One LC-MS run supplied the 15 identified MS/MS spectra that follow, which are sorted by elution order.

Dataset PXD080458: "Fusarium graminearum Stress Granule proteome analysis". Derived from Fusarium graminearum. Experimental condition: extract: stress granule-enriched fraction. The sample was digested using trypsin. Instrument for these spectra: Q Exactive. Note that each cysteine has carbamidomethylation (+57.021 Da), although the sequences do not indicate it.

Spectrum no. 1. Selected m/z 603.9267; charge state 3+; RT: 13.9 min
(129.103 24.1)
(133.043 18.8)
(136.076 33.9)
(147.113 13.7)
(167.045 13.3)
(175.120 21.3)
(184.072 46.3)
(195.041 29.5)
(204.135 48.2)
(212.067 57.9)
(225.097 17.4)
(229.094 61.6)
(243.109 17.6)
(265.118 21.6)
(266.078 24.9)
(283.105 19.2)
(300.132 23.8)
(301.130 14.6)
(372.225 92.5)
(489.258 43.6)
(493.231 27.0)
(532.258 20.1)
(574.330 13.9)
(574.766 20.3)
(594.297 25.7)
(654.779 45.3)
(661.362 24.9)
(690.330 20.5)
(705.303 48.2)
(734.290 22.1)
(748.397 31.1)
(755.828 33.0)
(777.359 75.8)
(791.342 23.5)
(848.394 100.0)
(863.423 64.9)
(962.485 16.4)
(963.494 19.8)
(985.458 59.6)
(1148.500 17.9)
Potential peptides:
1) NNATTCYHASGTCPAGK (prob. 99%)
Peak assignments:
y(1)-H2O+ 129.103
immonium C(cam) 133.043
immonium Y 136.076
y(1)+ 147.113
y(2)+ 204.135
b(2)-NH3+ 212.067
b(2)+ 229.094
b(3)-NH3+ 283.105
b(3)+ 300.132
internal YH 301.130
y(4)+ 372.225
y(10)++ 493.231
y(5)+ 532.258
y(11)++ 574.766
y(12)++ 654.779
y(7)+ 690.330
y(13)++ 705.303
y(14)++ 755.828
y(8)+ 777.359
y(15)++ 791.342
y(9)+ 848.394
y(10)+ 985.458

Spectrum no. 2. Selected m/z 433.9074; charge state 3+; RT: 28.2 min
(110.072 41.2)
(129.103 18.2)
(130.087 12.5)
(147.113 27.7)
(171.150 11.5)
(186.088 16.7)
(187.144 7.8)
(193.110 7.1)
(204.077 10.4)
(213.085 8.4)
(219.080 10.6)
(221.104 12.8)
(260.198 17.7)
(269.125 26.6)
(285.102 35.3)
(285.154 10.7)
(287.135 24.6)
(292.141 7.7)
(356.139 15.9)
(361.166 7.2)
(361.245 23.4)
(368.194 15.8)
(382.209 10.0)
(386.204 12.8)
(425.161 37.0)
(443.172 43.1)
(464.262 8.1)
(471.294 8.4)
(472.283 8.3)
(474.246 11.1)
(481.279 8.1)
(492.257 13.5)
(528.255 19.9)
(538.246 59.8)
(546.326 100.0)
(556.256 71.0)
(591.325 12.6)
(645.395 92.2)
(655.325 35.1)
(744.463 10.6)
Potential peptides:
1) HM(ox)ASLVVGQTIK (prob. 99%)
Peak assignments:
immonium H 110.072
y(1)-H2O+ 129.103
y(1)-NH3+ 130.087
y(1)+ 147.113
internal GQ 186.088
b(4)-H2O++ 213.085
internal M(ox)A 219.080
b(2)-CH4SO+ 221.104
y(2)+ 260.198
internal GQT-H2O 269.125
b(2)+ 285.102
internal VGQ 285.154
internal GQT 287.135
b(3)-CH4SO+ 292.141
b(3)+ 356.139
y(3)+ 361.245
internal VGQT 386.204
b(4)-H2O+ 425.161
b(4)+ 443.172
y(4)-H2O+ 471.294
b(5)-CH4SO+ 492.257
b(5)-H2O+ 538.246
y(5)+ 546.326
b(5)+ 556.256
b(6)-CH4SO+ 591.325
y(6)+ 645.395
b(6)+ 655.325
y(7)+ 744.463

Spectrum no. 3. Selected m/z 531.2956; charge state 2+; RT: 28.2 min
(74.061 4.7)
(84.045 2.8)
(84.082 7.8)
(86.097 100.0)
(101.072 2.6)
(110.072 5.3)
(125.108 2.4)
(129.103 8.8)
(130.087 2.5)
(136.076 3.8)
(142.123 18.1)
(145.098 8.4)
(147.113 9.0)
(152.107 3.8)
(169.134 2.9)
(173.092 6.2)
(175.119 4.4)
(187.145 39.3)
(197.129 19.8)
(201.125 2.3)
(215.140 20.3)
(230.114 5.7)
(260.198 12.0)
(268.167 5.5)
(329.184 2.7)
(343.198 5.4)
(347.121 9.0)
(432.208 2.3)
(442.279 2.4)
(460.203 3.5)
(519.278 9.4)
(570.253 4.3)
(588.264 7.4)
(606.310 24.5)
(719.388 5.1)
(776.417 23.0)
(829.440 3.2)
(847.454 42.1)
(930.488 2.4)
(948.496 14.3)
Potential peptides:
1) ITAGLSGSDIK (prob. 99%)
Peak assignments:
immonium T 74.061
immonium K-NH3 84.082
immonium L/I 86.097
y(1)-H2O+ 129.103
y(1)-NH3+ 130.087
internal TA-CO 145.098
y(1)+ 147.113
internal TA 173.092
a(2)+ 187.145
b(2)-H2O+ 197.129
internal LS 201.125
b(2)+ 215.140
internal TAG 230.114
y(2)+ 260.198
b(3)-H2O+ 268.167
internal AGLS 329.184
b(4)+ 343.198
internal SGSD 347.121
y(5)+ 519.278
y(6)+ 606.310
y(7)+ 719.388
y(8)+ 776.417
y(9)-H2O+ 829.440
y(9)+ 847.454
y(10)-H2O+ 930.488
y(10)+ 948.496

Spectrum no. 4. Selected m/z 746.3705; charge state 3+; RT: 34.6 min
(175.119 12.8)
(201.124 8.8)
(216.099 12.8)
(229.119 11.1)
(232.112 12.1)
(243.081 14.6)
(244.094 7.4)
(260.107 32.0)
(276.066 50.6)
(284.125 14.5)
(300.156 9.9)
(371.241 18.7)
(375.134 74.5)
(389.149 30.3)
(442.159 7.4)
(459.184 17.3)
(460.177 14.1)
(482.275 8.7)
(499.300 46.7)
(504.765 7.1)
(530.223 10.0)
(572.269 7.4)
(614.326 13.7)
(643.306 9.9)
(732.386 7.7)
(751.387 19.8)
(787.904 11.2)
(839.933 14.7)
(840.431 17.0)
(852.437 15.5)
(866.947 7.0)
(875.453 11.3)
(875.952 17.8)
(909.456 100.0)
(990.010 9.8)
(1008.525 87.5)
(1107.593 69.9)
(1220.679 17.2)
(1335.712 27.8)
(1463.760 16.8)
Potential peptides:
1) VCDLASQQDIVVGTHDQPVR (prob. 99%)
Peak assignments:
y(1)+ 175.119
internal DL-CO 201.124
internal SQ 216.099
internal DL 229.119
a(2)+ 232.112
internal QD 244.094
b(2)+ 260.107
internal CD 276.066
internal DLA 300.156
y(3)+ 371.241
b(3)+ 375.134
internal CDL 389.149
internal SQQD 459.184
y(4)-NH3+ 482.275
y(4)+ 499.300
y(9)++ 504.765
y(5)+ 614.326
y(13)++ 732.386
y(6)+ 751.387
y(14)-NH3++ 787.904
y(15)++ 839.933
y(15)++ isotope 840.431
y(7)+ 852.437
y(16)++ 875.453
y(16)++ isotope 875.952
y(8)+ 909.456
y(9)+ 1008.525
y(10)+ 1107.593
y(11)+ 1220.679
y(12)+ 1335.712
y(13)+ 1463.760

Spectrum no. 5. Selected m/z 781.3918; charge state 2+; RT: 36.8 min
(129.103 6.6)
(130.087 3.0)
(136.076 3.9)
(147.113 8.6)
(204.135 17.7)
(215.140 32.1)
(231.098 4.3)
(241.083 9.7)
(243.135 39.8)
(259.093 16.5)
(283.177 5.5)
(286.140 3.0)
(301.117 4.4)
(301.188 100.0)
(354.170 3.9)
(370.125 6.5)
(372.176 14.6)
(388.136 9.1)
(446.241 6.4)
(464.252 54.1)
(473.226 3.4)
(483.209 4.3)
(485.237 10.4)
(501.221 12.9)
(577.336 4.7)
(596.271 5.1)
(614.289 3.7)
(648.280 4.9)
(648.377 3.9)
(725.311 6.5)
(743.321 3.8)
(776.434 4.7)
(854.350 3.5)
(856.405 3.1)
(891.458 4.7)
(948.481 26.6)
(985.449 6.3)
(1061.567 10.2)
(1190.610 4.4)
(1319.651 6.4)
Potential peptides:
1) IEEELGDQAIYPGK (prob. 99%)
Peak assignments:
y(1)-H2O+ 129.103
y(1)-NH3+ 130.087
immonium Y 136.076
y(1)+ 147.113
y(2)+ 204.135
a(2)+ 215.140
internal EE-CO 231.098
internal EE-H2O 241.083
b(2)+ 243.135
internal EE 259.093
y(3)-H2O+ 283.177
internal LGD 286.140
internal GDQ 301.117
y(3)+ 301.188
b(3)-H2O+ 354.170
internal EEE-H2O 370.125
b(3)+ 372.176
internal EEE 388.136
y(4)-H2O+ 446.241
y(4)+ 464.252
a(4)+ 473.226
b(4)-H2O+ 483.209
b(4)+ 501.221
y(5)+ 577.336
y(6)+ 648.377
y(7)+ 776.434
y(8)+ 891.458
y(9)+ 948.481
b(9)+ 985.449
y(10)+ 1061.567
y(11)+ 1190.610
y(12)+ 1319.651

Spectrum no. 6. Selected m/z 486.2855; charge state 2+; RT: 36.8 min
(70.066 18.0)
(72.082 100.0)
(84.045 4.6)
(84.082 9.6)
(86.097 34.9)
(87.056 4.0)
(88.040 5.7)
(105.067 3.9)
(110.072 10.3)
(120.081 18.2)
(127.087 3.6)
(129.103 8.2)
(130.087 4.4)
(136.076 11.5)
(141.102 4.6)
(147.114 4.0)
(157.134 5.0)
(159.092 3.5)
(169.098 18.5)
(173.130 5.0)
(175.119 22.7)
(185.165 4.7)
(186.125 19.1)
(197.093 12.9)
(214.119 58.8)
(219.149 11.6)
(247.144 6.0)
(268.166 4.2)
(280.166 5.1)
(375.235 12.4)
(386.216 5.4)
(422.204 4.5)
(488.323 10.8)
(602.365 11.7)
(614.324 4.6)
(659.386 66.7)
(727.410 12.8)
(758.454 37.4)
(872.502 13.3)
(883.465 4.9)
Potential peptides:
1) VNVGNLSLR (prob. 99%)
Peak assignments:
immonium V 72.082
immonium L/I 86.097
immonium N 87.056
y(1)+ 175.119
a(2)+ 186.125
b(2)-NH3+ 197.093
b(2)+ 214.119
y(3)+ 375.235
y(4)+ 488.323
y(5)+ 602.365
y(6)+ 659.386
y(7)+ 758.454
y(8)+ 872.502

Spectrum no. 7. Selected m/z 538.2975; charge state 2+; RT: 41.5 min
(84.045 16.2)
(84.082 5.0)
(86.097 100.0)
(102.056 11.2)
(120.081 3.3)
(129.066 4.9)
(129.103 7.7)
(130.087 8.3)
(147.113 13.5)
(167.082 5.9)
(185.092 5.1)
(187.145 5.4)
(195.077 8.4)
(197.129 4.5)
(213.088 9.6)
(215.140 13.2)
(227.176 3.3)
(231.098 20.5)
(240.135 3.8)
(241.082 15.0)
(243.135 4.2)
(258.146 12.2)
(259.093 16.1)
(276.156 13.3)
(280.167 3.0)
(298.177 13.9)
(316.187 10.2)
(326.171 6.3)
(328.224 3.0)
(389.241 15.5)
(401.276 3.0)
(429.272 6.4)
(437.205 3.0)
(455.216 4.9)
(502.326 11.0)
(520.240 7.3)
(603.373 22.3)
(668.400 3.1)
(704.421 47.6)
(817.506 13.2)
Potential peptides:
1) EEITTLLEK (prob. 99%)
Peak assignments:
immonium E-H2O 84.045
immonium K-NH3 84.082
immonium L/I 86.097
a(1)+ 102.056
y(1)-H2O+ 129.103
y(1)-NH3+ 130.087
y(1)+ 147.113
internal IT-CO 187.145
internal IT-H2O 197.129
internal IT 215.140
internal LL 227.176
a(2)+ 231.098
b(2)-H2O+ 241.082
internal EI 243.135
y(2)-H2O+ 258.146
b(2)+ 259.093
y(2)+ 276.156
internal ITT-H2O 298.177
internal ITT 316.187
internal TLL 328.224
y(3)+ 389.241
internal ITTL 429.272
b(4)-H2O+ 455.216
y(4)+ 502.326
y(5)+ 603.373
y(6)+ 704.421
y(7)+ 817.506

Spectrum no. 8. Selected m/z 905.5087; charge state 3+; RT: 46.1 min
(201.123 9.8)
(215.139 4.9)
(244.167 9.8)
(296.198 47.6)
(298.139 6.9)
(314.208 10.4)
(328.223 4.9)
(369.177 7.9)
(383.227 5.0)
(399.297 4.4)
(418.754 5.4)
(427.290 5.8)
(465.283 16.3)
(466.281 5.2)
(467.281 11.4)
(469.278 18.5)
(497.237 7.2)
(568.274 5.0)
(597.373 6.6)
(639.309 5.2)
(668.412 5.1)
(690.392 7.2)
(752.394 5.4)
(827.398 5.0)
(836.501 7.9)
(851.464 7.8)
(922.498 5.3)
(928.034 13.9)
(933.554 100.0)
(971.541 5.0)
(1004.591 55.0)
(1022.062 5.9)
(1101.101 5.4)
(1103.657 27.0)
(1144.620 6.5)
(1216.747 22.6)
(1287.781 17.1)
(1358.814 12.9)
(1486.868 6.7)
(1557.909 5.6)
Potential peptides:
1) VTLLSSATSPAEAQAALVAPPAAKPQPK (prob. 99%)
Peak assignments:
b(2)+ 201.123
internal TL 215.139
y(2)+ 244.167
b(3)-H2O+ 296.198
internal PAE 298.139
b(3)+ 314.208
internal TLL 328.223
internal PAEA 369.177
a(4)+ 399.297
y(8)++ 418.754
b(4)+ 427.290
internal PPAAK 465.283
y(9)++ 467.281
y(4)+ 469.278
internal PAEAQ 497.237
internal PAEAQA 568.274
y(5)+ 597.373
y(6)+ 668.412
y(8)+ 836.501
y(19)++ 928.034
y(9)+ 933.554
y(20)++ 971.541
y(10)+ 1004.591
y(21)++ 1022.062
y(23)++ 1101.101
y(11)+ 1103.657
y(24)++ 1144.620
y(12)+ 1216.747
y(13)+ 1287.781
y(14)+ 1358.814
y(15)+ 1486.868
y(16)+ 1557.909

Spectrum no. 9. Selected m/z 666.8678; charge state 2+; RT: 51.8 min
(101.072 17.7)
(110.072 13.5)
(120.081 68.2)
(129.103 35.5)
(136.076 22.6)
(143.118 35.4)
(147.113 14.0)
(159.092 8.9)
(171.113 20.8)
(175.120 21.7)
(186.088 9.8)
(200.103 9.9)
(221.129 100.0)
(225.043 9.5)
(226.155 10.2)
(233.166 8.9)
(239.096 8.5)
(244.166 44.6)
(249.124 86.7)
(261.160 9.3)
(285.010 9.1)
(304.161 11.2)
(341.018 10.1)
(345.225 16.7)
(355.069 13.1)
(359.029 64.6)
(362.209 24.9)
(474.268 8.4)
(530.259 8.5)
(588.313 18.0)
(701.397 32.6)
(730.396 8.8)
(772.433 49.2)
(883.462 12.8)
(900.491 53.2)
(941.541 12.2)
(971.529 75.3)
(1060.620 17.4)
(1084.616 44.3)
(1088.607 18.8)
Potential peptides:
1) TFLAQALNEGLR (prob. 99%)
Peak assignments:
immonium Q 101.072
immonium F 120.081
internal GL-CO 143.118
internal GL 171.113
y(1)+ 175.120
internal AQ 200.103
a(2)+ 221.129
internal FL-CO 233.166
b(2)+ 249.124
internal FL 261.160
y(3)+ 345.225
b(3)+ 362.209
y(4)+ 474.268
y(5)+ 588.313
y(6)+ 701.397
y(7)+ 772.433
y(8)-NH3+ 883.462
y(8)+ 900.491
y(9)+ 971.529
y(10)+ 1084.616

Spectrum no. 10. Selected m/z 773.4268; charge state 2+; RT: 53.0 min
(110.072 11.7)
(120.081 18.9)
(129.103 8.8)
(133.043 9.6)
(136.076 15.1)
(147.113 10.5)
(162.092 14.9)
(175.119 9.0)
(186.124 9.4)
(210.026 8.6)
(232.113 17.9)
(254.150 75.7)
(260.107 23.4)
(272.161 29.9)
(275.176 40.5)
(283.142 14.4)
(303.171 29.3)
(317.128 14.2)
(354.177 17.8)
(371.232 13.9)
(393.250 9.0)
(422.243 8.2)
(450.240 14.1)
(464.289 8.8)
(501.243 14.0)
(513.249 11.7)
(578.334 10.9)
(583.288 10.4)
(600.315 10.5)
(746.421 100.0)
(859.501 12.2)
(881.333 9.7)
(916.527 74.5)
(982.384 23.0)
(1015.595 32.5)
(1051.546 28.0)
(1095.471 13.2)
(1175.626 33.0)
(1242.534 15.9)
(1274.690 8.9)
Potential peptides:
1) GTIVCVGLPANAFVK (prob. 99%)
Peak assignments:
immonium F 120.081
y(1)-H2O+ 129.103
immonium C(cam) 133.043
y(1)+ 147.113
internal VC-CO 232.113
b(3)-H2O+ 254.150
internal VC 260.107
b(3)+ 272.161
internal PAN 283.142
internal CVG 317.128
internal PANA 354.177
b(4)+ 371.232
y(3)+ 393.250
y(4)+ 464.289
internal PANAF 501.243
b(5)-H2O+ 513.249
y(5)+ 578.334
internal PANAFV 600.315
y(7)+ 746.421
y(8)+ 859.501
y(9)+ 916.527
y(10)+ 1015.595
y(11)+ 1175.626
y(12)+ 1274.690

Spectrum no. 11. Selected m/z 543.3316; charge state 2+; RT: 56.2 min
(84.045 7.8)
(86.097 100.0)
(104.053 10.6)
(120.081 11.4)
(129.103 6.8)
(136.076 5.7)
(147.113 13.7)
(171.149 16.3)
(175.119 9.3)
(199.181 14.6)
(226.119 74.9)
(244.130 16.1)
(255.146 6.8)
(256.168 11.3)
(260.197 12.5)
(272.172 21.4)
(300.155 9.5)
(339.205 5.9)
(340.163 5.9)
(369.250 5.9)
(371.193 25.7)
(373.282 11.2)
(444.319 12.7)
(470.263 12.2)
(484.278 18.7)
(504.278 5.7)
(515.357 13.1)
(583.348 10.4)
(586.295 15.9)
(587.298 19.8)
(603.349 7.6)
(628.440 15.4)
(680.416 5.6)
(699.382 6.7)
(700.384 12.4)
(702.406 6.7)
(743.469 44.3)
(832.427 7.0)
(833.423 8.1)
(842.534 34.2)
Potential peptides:
1) GSVVDIAALIK (prob. 99%)
Peak assignments:
immonium L/I 86.097
y(1)-H2O+ 129.103
y(1)+ 147.113
b(3)-H2O+ 226.119
b(3)+ 244.130
internal IAA 256.168
y(2)+ 260.197
internal DIA 300.155
internal IAAL 369.250
internal DIAA 371.193
y(3)+ 373.282
y(4)+ 444.319
y(5)+ 515.357
y(6)+ 628.440
y(7)+ 743.469
y(8)+ 842.534

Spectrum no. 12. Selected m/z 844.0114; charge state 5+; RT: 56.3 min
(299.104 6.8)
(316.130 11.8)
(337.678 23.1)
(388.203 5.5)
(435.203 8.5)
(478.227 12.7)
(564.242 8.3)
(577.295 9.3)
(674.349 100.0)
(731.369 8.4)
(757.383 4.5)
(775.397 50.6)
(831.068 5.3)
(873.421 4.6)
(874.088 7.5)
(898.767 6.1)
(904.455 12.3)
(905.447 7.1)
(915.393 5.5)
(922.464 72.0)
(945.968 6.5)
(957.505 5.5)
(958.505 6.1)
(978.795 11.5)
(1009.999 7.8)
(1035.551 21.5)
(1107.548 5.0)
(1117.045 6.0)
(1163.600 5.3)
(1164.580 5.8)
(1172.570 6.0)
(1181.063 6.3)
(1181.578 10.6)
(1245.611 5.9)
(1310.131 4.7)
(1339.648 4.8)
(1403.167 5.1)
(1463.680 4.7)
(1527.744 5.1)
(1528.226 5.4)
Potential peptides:
1) TFWEEGAENVPHEPINEIHVHNLTMQQLFTPVSESR (prob. 90%)
Peak assignments:
internal WE 316.130
y(6)++ 337.678
y(7)++ 388.203
b(3)+ 435.203
y(4)+ 478.227
b(4)+ 564.242
y(5)+ 577.295
y(6)+ 674.349
y(7)-H2O+ 757.383
y(7)+ 775.397
y(8)-H2O+ 904.455
y(8)-NH3+ 905.447
y(8)+ 922.464
y(9)+ 1035.551
y(10)+ 1163.600
b(30)+++ 1181.578

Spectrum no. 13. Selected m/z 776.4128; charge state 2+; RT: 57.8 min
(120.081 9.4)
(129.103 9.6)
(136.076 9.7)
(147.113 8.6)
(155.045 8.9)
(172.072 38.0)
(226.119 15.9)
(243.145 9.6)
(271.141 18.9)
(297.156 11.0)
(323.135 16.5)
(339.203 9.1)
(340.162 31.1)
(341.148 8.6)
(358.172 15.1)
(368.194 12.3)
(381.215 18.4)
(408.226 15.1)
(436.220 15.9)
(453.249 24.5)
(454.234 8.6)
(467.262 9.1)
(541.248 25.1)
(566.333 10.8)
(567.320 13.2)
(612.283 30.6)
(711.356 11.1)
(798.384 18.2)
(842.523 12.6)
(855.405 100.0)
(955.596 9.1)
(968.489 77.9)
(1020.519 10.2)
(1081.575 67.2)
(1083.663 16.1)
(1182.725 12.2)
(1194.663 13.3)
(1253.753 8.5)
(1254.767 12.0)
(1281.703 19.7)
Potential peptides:
1) GNVSIILGSVACSFK (prob. 99%)
Peak assignments:
immonium F 120.081
y(1)-H2O+ 129.103
y(1)+ 147.113
b(2)-NH3+ 155.045
b(2)+ 172.072
a(3)+ 243.145
b(3)+ 271.141
b(4)-H2O+ 340.162
b(4)-NH3+ 341.148
b(4)+ 358.172
y(3)+ 381.215
b(5)-H2O+ 453.249
b(5)-NH3+ 454.234
y(4)+ 541.248
b(6)-H2O+ 566.333
b(6)-NH3+ 567.320
y(5)+ 612.283
y(6)+ 711.356
y(7)+ 798.384
y(8)+ 855.405
y(9)+ 968.489
y(10)+ 1081.575
y(11)+ 1194.663
y(12)+ 1281.703

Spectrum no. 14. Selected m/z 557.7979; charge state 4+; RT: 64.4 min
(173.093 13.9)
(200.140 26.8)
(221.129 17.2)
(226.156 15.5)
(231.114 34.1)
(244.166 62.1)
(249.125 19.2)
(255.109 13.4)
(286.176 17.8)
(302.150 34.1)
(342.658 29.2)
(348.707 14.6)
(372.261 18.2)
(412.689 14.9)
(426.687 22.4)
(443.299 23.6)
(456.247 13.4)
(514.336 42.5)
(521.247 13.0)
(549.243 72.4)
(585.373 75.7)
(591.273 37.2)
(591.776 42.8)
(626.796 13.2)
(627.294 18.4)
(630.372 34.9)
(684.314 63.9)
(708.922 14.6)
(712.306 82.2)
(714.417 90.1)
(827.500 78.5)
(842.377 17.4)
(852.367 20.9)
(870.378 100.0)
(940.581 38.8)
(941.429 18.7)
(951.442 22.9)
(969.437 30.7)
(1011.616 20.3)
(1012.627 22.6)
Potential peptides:
1) DRYGGYTGVFTALLEAAAKPK (prob. 99%)
Peak assignments:
internal TA 173.093
internal AK 200.140
internal FT-CO 221.129
y(2)-H2O+ 226.156
internal FT-H2O 231.114
y(2)+ 244.166
internal FT 249.125
b(2)-NH3+ 255.109
internal TAL 286.176
y(7)-H2O++ 348.707
y(3)+ 372.261
b(8)-H2O++ 426.687
y(4)+ 443.299
y(5)+ 514.336
a(5)+ 521.247
b(5)+ 549.243
y(6)+ 585.373
y(12)++ 630.372
a(6)+ 684.314
b(6)+ 712.306
y(7)+ 714.417
y(8)+ 827.500
a(8)+ 842.377
b(8)-H2O+ 852.367
b(8)+ 870.378
y(9)+ 940.581
b(9)-H2O+ 951.442
b(9)+ 969.437
y(10)+ 1011.616
y(10)+ isotope 1012.627

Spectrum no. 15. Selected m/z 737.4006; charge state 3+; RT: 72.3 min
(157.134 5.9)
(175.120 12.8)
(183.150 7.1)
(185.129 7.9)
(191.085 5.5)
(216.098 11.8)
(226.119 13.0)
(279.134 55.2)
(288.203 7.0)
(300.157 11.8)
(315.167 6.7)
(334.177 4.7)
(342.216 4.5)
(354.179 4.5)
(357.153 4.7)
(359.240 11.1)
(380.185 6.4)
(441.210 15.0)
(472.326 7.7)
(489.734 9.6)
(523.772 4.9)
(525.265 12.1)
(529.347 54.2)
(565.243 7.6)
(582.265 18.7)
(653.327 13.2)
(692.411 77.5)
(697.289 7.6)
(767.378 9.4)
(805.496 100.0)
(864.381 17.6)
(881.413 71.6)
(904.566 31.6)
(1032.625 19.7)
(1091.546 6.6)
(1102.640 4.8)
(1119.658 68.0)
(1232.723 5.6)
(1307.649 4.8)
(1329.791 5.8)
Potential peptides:
1) LADPQGANNPLSQVLYGLALR (prob. 99%)
Peak assignments:
a(2)+ 157.134
y(1)+ 175.120
b(2)+ 185.129
internal SQ 216.098
internal PQ 226.119
y(2)+ 288.203
b(3)+ 300.157
internal SQV 315.167
internal LYG 334.177
y(3)-NH3+ 342.216
internal PQGA 354.179
internal GANN 357.153
y(3)+ 359.240
y(4)+ 472.326
b(5)+ 525.265
y(5)+ 529.347
internal PQGANN 582.265
b(7)+ 653.327
y(6)+ 692.411
b(8)+ 767.378
y(7)+ 805.496
b(9)-NH3+ 864.381
b(9)+ 881.413
y(8)+ 904.566
y(9)+ 1032.625
b(11)+ 1091.546
y(10)+ 1119.658
y(12)+ 1329.791